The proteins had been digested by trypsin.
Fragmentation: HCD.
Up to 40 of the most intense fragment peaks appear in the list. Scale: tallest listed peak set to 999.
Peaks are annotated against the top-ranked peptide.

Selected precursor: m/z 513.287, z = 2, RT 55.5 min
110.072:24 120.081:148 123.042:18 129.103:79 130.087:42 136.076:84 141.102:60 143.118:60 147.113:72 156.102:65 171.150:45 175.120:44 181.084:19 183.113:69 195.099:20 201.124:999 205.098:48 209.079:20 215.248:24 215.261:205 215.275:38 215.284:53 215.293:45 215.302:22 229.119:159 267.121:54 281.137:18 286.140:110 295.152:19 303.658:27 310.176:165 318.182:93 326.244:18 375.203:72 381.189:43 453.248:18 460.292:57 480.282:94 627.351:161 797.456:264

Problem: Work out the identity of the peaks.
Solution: 201.124 = a2, 797.456 = y7, 310.176 = y2, 627.351 = y5, 229.119 = b2, 120.081 = Imm-F, 286.140 = b3, 480.282 = y4, 318.182 = internal-GIF, 136.076 = Imm-Y, 129.103 = y1-H2O, 375.203 = internal-GIFG, 147.113 = y1, 205.098 = internal-FG, 130.087 = y1-NH3

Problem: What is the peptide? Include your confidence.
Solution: DLGIFGLYK (prob. 0.99)